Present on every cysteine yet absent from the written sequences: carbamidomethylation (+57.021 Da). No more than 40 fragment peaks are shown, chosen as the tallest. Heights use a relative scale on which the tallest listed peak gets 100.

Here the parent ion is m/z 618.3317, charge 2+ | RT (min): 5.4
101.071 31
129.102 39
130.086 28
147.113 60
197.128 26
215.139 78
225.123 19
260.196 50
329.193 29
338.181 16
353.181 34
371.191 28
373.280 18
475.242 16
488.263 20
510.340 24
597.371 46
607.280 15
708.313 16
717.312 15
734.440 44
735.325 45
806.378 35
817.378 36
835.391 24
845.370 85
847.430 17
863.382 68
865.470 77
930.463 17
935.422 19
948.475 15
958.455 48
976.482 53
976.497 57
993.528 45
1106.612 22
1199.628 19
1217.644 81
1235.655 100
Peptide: ELQMHSHLLK
Conf.: 99%
Runners-up: n/a
Elemental formula: C54H90N16O15S
Monoisotopic mass: 1234.6492 Da
Precursor error: -0.3 ppm
Explained intensity: 69%
Cleavages seen: 8 of 9
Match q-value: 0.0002
Measured neutral mass: 1234.649 Da
Stretches of unproven order: M4-H5
Peak labels: y1 147.113, y2 260.196, y3 373.280, y4 510.340, y5 597.371, y7 865.470, y8 993.528, y9 1106.612, b3 371.191, b7 863.382, y1-H2O 129.102, y1-NH3 130.086, y8-NH3 976.497, y8-H2O++ 488.263, b2-H2O 225.123, b3-H2O 353.181, b6-H2O 708.313, b7-H2O 845.370, b8-H2O 958.455, a2 215.139, a7 835.391, precursor 1235.655, int SHL 338.181, int HSHL 475.242, imm Q 101.071

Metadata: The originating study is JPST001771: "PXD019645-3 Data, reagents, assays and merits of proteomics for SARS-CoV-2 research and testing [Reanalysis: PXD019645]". Experimental condition: material: cells. The digestion used trypsin. Mass spectrometer used: Orbitrap Fusion Lumos.